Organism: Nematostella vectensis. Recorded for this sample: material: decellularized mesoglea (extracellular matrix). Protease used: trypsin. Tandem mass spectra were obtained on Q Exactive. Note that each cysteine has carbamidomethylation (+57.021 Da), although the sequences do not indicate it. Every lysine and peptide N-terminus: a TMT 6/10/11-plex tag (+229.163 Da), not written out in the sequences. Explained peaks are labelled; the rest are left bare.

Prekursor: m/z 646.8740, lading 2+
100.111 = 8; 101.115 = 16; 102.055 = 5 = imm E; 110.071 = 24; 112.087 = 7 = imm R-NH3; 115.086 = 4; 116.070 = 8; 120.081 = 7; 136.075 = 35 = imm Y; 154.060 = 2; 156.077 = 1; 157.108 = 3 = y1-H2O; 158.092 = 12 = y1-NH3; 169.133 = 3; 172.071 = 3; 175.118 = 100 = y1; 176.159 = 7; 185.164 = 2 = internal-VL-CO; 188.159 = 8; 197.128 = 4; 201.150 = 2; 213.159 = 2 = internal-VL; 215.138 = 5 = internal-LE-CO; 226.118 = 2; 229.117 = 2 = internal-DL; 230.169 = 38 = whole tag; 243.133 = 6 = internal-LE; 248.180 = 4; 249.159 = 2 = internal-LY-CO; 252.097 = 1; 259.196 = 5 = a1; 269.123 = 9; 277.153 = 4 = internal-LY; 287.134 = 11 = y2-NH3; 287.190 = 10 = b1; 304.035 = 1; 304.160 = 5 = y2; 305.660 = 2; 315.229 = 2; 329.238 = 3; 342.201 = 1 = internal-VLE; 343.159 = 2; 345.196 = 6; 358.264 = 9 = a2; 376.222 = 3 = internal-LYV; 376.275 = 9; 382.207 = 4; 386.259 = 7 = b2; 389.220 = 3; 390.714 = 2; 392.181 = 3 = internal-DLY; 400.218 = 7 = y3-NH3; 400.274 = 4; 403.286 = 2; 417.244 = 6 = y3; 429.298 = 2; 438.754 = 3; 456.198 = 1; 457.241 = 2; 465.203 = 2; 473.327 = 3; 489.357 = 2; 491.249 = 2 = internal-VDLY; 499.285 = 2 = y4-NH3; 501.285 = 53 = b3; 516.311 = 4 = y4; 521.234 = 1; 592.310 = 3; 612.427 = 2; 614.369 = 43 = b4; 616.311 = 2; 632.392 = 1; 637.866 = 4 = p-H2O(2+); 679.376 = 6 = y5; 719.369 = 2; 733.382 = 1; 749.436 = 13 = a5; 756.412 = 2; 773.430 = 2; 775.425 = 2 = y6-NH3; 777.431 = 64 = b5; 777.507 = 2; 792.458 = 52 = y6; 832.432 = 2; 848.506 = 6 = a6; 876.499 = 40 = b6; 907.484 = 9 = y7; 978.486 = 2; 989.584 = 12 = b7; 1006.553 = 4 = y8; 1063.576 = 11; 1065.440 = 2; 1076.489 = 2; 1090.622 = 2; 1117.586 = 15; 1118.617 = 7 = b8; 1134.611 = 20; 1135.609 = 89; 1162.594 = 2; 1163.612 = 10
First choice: GVDLYVLER (near certain)
Modifications: only the fixed ones | Formula: C56[13C]4H98N13[15N]O17 | Mass error: -0.3 ppm | Matched intensity: 64% | Taxon: Nematostella vectensis | Precursor neutral mass: 1291.733 Da | Residues the ladder does not order: none